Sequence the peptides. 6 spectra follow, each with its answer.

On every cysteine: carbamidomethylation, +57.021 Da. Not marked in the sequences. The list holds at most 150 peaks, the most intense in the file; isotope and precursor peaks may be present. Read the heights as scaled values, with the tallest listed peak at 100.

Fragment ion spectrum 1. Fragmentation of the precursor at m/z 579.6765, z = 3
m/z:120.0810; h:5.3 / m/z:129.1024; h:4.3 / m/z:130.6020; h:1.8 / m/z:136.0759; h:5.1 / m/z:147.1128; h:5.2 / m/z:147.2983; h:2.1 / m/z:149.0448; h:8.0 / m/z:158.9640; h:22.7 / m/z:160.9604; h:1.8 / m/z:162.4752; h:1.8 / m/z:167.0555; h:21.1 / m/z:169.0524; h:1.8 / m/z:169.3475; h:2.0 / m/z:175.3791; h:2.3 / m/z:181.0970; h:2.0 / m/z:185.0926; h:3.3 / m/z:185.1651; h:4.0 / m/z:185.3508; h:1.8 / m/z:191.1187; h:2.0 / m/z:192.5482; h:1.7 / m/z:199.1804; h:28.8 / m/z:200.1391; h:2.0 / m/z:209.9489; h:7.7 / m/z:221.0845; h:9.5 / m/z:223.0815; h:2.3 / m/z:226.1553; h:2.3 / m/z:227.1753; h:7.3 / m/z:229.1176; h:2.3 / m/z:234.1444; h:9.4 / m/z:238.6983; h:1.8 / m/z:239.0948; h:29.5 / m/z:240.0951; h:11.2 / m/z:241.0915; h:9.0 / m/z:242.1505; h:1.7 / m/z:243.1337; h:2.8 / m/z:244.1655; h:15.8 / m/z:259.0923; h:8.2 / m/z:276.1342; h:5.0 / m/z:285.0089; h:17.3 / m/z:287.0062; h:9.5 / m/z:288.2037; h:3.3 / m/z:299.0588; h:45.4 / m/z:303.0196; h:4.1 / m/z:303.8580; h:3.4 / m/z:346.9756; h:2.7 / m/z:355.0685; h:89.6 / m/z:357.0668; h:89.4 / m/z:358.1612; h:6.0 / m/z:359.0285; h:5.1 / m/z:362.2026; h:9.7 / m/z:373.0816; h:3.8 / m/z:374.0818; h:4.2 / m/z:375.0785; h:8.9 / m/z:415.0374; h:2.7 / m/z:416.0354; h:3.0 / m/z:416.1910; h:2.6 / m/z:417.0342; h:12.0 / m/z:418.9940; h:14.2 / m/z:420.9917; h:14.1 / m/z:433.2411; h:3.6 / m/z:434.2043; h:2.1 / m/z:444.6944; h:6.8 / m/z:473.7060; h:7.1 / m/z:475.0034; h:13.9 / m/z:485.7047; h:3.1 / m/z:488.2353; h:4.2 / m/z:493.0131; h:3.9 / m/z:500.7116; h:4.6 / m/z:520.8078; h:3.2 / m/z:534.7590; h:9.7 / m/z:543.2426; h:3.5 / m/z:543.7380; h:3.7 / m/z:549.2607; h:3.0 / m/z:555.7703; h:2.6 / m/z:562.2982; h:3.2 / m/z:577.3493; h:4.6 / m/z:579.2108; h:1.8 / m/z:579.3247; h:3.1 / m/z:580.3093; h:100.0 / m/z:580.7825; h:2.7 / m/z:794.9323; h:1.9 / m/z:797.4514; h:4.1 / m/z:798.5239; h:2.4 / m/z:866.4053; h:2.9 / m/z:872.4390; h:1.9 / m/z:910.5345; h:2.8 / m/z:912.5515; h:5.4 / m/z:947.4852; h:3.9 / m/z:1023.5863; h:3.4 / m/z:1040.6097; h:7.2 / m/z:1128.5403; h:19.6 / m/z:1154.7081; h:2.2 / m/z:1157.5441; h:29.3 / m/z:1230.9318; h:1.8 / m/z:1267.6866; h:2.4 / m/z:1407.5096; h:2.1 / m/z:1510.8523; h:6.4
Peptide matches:
1. LIEEVIQDAQLKIPK [0.90]
Labelled peaks:
129.1024 → y1-H2O
147.1128 → y1
199.1804 → a2
226.1553 → y2-H2O
227.1753 → b2
244.1655 → y2
520.8078 → y9 2+
577.3493 → y10 2+
912.5515 → y8
1023.5863 → y9-NH3
1040.6097 → y9
1510.8523 → y13

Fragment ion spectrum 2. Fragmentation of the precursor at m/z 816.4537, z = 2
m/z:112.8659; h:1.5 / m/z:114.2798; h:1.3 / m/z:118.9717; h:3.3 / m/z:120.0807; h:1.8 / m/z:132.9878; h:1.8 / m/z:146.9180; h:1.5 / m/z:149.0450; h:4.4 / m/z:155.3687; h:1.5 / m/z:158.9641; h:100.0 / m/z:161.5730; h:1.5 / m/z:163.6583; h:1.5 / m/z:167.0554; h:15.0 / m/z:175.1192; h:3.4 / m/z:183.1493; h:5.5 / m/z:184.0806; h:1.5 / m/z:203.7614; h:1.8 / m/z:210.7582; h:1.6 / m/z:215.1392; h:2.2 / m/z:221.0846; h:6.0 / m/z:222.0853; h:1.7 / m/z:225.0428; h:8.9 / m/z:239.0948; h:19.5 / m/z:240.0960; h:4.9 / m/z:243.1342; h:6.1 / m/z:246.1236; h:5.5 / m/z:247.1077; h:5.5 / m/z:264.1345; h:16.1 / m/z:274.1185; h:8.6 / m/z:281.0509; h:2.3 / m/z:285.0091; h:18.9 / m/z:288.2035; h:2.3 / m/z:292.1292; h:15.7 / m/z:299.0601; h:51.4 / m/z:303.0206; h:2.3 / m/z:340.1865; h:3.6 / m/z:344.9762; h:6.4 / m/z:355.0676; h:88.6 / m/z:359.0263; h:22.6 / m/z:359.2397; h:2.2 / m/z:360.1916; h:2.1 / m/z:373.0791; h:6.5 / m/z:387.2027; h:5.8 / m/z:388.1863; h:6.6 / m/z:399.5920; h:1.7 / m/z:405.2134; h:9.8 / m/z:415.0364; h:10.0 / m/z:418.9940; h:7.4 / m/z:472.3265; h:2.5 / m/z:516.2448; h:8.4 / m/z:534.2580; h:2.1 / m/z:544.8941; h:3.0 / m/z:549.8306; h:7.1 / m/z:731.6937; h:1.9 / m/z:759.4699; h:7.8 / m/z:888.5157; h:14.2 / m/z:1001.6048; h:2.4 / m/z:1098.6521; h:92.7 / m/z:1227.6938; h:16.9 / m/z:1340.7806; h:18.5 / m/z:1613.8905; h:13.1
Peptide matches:
1. QYLEPIESSILAIR [0.99]
Labelled peaks:
175.1192 → y1
264.1345 → a2
274.1185 → b2-H2O
288.2035 → y2
292.1292 → b2
340.1865 → int(LEP)
359.2397 → y3
387.2027 → b3-H2O
388.1863 → b3-NH3
405.2134 → b3
472.3265 → y4
516.2448 → b4-H2O
534.2580 → b4
549.8306 → y10 2+
759.4699 → y7
888.5157 → y8
1001.6048 → y9
1098.6521 → y10
1227.6938 → y11
1340.7806 → y12

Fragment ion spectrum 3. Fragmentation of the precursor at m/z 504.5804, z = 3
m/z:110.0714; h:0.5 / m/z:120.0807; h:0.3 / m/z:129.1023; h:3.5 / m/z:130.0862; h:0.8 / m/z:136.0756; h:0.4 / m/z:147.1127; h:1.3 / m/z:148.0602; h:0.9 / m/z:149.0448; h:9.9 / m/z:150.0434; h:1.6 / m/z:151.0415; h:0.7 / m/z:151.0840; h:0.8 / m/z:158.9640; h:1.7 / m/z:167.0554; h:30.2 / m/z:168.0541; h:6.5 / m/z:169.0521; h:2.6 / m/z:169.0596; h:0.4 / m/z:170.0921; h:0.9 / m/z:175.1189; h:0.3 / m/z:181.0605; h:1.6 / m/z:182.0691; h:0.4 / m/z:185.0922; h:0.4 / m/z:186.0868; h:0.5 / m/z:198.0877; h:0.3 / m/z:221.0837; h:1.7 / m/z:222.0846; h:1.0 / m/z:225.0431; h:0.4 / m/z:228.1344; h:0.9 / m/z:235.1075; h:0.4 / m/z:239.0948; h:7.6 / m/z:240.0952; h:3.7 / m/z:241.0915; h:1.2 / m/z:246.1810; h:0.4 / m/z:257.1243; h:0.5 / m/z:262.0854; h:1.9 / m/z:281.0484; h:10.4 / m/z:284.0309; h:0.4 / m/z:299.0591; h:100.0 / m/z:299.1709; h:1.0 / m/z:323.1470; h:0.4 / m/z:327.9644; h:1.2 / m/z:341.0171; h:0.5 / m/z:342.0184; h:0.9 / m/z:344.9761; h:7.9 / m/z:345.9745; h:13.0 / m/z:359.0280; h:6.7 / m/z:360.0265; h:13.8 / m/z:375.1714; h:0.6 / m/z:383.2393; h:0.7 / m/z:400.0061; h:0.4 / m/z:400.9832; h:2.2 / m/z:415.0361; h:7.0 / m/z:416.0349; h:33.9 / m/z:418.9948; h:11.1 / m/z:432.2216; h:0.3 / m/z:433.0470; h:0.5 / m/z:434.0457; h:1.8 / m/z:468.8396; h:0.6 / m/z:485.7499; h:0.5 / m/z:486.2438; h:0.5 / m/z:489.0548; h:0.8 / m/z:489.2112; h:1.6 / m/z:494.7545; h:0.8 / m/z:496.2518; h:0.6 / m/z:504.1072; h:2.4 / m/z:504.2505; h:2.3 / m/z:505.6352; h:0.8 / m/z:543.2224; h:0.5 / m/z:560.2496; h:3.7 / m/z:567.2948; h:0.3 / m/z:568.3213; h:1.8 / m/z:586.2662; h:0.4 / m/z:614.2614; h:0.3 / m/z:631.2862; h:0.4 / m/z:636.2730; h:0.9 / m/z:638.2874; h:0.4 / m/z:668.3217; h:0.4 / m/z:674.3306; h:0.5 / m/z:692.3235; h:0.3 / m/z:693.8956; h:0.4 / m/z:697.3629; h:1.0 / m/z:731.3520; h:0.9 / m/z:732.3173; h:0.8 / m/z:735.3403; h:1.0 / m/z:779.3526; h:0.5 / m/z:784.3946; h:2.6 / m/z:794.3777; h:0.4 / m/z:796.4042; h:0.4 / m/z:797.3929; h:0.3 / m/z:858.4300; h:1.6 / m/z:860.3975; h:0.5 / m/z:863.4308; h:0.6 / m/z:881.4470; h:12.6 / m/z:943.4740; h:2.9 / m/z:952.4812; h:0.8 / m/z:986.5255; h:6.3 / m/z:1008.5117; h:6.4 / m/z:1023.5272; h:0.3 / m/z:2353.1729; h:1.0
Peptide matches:
1. NM[Oxidation]LNAAPSEGQHVK [0.90]
Labelled peaks:
110.0714 → immonium H
129.1023 → y1-H2O
130.0862 → y1-NH3
147.1127 → y1
198.0877 → b2-CH4SO
246.1810 → y2
262.0854 → b2
375.1714 → b3
383.2393 → y3
432.2216 → y8-H2O 2+
489.2112 → b4
496.2518 → b5-CH4SO
543.2224 → b5-NH3
560.2496 → b5
568.3213 → y5
614.2614 → b6-NH3
631.2862 → b6
697.3629 → y6
784.3946 → y7
863.4308 → y8-H2O
881.4470 → y8
952.4812 → y9
1023.5272 → y10

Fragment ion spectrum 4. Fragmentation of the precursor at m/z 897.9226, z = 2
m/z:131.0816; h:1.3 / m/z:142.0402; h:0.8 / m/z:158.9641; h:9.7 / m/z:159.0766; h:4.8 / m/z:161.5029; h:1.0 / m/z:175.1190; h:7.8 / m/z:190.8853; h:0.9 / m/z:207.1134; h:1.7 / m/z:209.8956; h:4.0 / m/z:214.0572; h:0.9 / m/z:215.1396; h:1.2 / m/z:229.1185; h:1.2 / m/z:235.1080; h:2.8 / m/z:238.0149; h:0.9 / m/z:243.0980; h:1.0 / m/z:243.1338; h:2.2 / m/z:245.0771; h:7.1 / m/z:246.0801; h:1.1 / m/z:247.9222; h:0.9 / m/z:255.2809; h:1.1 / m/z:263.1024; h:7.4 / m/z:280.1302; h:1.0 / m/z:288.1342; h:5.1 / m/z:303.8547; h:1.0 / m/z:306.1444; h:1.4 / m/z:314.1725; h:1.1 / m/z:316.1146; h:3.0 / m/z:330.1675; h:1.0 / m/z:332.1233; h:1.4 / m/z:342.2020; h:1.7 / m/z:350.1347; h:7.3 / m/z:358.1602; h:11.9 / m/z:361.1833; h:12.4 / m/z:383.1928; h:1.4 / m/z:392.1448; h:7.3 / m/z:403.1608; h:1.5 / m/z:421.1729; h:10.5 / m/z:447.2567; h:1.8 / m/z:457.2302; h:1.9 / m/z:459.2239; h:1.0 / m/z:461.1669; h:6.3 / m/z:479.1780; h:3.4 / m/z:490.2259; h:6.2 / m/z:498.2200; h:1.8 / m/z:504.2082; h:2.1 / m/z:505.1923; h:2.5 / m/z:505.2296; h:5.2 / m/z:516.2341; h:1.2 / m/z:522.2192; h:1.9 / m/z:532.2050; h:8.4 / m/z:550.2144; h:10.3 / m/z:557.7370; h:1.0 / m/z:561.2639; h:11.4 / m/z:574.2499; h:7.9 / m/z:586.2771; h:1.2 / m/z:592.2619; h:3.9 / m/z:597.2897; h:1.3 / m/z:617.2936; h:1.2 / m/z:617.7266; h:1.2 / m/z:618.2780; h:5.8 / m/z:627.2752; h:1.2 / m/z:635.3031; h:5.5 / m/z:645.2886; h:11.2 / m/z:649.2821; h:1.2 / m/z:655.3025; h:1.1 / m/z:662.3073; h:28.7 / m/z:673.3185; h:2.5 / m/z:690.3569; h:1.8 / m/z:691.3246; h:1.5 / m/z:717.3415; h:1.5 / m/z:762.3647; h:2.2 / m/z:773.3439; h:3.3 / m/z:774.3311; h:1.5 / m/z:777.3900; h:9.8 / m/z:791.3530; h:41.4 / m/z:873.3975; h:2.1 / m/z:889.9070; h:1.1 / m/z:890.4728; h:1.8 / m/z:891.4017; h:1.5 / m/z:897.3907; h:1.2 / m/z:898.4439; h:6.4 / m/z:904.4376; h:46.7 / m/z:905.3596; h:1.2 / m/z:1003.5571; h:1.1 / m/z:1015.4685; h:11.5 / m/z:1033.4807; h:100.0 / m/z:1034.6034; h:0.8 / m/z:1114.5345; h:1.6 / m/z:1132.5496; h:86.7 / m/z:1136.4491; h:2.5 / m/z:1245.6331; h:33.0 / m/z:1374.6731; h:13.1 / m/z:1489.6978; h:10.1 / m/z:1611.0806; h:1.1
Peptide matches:
1. ASFDELVEIETAEGER [0.99]
Labelled peaks:
131.0816 → a2
159.0766 → b2
175.1190 → y1
207.1134 → int(SF-CO)
215.1396 → int(EL-CO)
229.1185 → int(VE)
235.1080 → int(SF)
243.1338 → int(EL)
245.0771 → int(DE)
246.0801 → int(DE) isotope
263.1024 → int(FD)
288.1342 → b3-H2O
306.1444 → b3
316.1146 → int(EGE)
332.1233 → int(SFD-H2O)
342.2020 → int(ELV)
350.1347 → int(SFD)
358.1602 → int(DEL)
361.1833 → y3
392.1448 → int(FDE)
403.1608 → b4-H2O
421.1729 → b4
457.2302 → int(DELV)
479.1780 → int(SFDE)
490.2259 → y4
505.2296 → int(FDEL)
522.2192 → a5
532.2050 → b5-H2O
550.2144 → b5
561.2639 → y5
645.2886 → b6-H2O
662.3073 → y6
762.3647 → b7
773.3439 → y7-H2O
774.3311 → y7-NH3
791.3530 → y7
873.3975 → b8-H2O
891.4017 → b8
904.4376 → y8
1015.4685 → y9-H2O
1033.4807 → y9
1114.5345 → y10-H2O
1132.5496 → y10
1245.6331 → y11
1374.6731 → y12
1489.6978 → y13

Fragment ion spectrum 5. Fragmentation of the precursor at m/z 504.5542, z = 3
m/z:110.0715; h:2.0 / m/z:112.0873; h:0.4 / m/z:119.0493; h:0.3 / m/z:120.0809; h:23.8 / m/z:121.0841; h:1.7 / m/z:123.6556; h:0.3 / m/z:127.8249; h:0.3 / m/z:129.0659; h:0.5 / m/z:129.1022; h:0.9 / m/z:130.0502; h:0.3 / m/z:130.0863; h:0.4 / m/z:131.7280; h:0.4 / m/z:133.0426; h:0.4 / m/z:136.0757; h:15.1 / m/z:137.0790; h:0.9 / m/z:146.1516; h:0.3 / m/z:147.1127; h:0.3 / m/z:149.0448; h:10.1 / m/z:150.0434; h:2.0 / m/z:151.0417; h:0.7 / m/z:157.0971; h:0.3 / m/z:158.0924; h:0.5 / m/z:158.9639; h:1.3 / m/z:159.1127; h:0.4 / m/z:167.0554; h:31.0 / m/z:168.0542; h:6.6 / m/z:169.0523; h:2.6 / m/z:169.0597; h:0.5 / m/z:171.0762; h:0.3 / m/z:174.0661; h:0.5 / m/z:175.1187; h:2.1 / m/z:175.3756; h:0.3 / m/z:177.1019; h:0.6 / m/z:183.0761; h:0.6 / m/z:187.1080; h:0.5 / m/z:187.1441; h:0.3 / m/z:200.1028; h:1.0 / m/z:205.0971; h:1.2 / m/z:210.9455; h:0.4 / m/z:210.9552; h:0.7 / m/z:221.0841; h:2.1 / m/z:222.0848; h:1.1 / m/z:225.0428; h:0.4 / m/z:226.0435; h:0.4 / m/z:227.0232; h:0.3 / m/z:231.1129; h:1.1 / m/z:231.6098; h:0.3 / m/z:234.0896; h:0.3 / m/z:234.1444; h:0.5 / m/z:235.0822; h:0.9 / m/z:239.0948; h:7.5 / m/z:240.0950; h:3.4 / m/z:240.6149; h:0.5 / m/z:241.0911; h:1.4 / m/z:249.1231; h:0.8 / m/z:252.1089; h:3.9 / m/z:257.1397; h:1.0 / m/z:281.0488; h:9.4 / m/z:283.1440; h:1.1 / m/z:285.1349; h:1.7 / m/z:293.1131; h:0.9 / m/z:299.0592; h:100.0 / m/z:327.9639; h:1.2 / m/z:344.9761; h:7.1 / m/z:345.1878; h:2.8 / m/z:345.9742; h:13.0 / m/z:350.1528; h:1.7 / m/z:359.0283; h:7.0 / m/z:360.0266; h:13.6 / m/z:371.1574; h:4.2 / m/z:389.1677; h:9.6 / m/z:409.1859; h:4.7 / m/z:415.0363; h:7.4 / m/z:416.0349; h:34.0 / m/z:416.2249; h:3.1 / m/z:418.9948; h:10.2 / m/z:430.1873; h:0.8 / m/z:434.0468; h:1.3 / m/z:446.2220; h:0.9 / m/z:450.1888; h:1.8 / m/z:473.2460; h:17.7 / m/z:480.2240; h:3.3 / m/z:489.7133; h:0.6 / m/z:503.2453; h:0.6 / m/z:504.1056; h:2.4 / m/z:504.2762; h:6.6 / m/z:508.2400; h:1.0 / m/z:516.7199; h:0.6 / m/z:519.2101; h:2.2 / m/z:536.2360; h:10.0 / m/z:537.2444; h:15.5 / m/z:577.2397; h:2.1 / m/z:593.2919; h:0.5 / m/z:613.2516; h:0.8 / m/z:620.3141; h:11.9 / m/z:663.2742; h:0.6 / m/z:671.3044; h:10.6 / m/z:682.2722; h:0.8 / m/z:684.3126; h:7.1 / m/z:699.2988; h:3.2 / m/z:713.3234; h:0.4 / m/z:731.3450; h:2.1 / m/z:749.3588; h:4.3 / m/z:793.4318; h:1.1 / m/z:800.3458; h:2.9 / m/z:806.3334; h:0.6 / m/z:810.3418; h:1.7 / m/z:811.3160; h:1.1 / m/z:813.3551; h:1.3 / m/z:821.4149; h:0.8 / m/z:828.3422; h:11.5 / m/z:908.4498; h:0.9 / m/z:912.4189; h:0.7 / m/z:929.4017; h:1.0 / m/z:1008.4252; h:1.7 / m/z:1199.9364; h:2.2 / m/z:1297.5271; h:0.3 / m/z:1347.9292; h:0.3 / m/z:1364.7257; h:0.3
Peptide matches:
1. NHHFYEFGASM[Oxidation]R [0.99]
Labelled peaks:
110.0715 → immonium H
112.0873 → immonium R-NH3
120.0809 → immonium F
121.0841 → immonium F isotope
136.0757 → immonium Y
137.0790 → immonium Y isotope
158.0924 → y1-NH3
175.1187 → y1
205.0971 → y3 2+
231.6098 → y4-H2O 2+
235.0822 → b2-NH3
240.6149 → y4 2+
252.1089 → b2
345.1878 → y3-CH4SO
350.1528 → b5 2+
371.1574 → b3-H2O
389.1677 → b3
409.1859 → y3
416.2249 → y4-CH4SO
473.2460 → y5-CH4SO
480.2240 → y4
508.2400 → a4
516.7199 → b8 2+
519.2101 → b4-NH3
536.2360 → b4
537.2444 → y5
577.2397 → int(HFYE)
620.3141 → y6-CH4SO
671.3044 → a5
682.2722 → b5-NH3
684.3126 → y6
699.2988 → b5
749.3588 → y7-CH4SO
800.3458 → a6
811.3160 → b6-NH3
813.3551 → y7
828.3422 → b6
912.4189 → y8-CH4SO

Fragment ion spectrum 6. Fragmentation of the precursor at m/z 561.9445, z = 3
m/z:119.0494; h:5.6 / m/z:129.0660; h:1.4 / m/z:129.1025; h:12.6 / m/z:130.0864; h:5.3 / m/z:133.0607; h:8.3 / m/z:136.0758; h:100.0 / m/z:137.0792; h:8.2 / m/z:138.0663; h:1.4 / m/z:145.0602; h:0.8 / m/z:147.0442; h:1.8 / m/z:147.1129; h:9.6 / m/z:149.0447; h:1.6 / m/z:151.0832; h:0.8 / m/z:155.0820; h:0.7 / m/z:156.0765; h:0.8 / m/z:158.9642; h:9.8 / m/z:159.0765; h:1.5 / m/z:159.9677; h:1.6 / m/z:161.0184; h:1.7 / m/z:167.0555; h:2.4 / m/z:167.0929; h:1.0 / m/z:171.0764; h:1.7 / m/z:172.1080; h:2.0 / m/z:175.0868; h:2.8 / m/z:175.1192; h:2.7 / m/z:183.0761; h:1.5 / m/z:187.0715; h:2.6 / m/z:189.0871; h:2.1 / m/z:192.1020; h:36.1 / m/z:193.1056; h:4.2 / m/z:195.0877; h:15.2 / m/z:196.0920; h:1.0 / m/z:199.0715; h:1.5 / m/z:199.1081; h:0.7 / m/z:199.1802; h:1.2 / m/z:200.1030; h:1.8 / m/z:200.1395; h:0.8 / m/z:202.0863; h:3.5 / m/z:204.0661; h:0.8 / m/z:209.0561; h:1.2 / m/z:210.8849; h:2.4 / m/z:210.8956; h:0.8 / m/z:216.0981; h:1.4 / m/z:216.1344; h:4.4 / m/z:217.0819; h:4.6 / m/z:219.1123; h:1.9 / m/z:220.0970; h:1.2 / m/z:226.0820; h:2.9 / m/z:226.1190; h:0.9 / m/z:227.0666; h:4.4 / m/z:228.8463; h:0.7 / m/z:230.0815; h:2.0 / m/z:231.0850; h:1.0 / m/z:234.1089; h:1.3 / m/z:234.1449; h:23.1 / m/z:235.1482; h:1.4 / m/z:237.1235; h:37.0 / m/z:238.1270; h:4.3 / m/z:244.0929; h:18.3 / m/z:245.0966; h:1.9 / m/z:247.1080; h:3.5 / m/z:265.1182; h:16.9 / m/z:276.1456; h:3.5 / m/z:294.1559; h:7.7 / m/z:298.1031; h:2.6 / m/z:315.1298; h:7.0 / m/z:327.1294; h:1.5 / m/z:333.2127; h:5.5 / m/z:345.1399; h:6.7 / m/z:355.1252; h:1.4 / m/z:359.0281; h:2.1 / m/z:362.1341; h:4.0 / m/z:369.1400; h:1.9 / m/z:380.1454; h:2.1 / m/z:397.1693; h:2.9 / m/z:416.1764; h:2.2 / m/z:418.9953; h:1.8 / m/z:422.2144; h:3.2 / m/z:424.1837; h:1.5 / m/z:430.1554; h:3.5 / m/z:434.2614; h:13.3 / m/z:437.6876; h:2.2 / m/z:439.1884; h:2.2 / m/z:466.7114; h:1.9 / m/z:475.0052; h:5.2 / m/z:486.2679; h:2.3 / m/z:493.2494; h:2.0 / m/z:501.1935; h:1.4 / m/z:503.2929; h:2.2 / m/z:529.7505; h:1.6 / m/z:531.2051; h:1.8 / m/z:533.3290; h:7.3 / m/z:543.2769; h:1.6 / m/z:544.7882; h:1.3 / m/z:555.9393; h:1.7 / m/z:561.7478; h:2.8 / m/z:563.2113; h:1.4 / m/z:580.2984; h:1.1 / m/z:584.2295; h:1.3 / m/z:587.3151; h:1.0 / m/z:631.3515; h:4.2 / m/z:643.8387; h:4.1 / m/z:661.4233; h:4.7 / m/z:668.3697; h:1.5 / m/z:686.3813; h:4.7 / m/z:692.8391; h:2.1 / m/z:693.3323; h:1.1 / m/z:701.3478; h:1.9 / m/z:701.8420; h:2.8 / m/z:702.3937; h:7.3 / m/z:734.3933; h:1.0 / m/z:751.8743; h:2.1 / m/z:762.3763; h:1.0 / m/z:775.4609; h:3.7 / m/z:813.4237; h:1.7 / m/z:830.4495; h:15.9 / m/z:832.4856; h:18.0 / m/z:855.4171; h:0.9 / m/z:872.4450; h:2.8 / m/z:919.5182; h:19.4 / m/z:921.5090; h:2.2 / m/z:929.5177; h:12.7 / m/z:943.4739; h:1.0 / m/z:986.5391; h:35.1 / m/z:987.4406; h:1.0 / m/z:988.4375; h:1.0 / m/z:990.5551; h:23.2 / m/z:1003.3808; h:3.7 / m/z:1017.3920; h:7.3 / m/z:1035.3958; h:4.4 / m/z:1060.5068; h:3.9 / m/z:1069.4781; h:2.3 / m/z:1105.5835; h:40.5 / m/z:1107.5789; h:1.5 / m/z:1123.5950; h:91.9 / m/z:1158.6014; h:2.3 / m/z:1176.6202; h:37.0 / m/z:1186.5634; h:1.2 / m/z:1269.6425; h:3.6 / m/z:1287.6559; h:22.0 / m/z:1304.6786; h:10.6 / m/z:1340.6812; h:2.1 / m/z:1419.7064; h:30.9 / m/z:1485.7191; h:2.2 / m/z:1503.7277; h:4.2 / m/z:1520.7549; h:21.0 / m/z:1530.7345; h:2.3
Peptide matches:
1. YTDQADASGNKVTVSK [0.99]
Labelled peaks:
129.1025 → y1-H2O
130.0864 → y1-NH3
136.0758 → immonium Y
137.0792 → immonium Y isotope
145.0602 → int(SG)
147.1129 → y1
159.0765 → int(AS)
172.1080 → int(QA-CO)
187.0715 → int(AD)
189.0871 → int(TD-CO)
199.0715 → int(TD-H2O)
200.1030 → int(QA)
216.0981 → int(ASG)
216.1344 → y2-H2O
217.0819 → int(TD)
234.1449 → y2
235.1482 → y2 isotope
237.1235 → a2
238.1270 → a2 isotope
244.0929 → int(DQ)
245.0966 → int(DQ) isotope
247.1080 → b2-H2O
265.1182 → b2
315.1298 → int(DQA)
327.1294 → int(TDQ-H2O)
333.2127 → y3
345.1399 → int(TDQ)
362.1341 → b3-H2O
380.1454 → b3
416.1764 → int(TDQA)
430.1554 → int(DQAD)
434.2614 → y4
533.3290 → y5
555.9393 → prec-H2O 3+
580.2984 → y12-NH3 2+
643.8387 → y13-H2O 2+
661.4233 → y6
701.3478 → y14-H2O 2+
701.8420 → y14-NH3 2+
751.8743 → y15-H2O 2+
775.4609 → y7
832.4856 → y8
919.5182 → y9
990.5551 → y10
1105.5835 → y11
1158.6014 → y12-H2O
1176.6202 → y12
1287.6559 → y13-NH3
1304.6786 → y13
1419.7064 → y14
1503.7277 → y15-NH3
1520.7549 → y15

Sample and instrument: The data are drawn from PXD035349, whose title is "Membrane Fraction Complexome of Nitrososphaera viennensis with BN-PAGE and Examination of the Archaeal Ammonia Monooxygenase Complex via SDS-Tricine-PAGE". Sampled organism(s): Nitrososphaera viennensis EN76. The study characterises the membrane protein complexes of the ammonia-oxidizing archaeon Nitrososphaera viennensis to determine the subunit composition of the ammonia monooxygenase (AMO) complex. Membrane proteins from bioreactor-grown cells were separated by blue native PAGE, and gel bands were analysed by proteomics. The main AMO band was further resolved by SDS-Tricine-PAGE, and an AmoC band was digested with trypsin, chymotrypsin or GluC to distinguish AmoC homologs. Membrane fractions were isolated by ultracentrifugation, solubilised with DDM and separated by 3-12% BN-PAGE or 15% SDS-Tricine-PAGE. Gel bands were reduced, alkylated and digested with trypsin, chymotrypsin or GluC, then desalted on C18 StageTips. Analysis by nanoLC-MS/MS on a Q Exactive HF-X with HCD. Protease: trypsin. These are deconvoluted peaks, so an ion of higher charge, the precursor included, can appear at its 1+ m/z.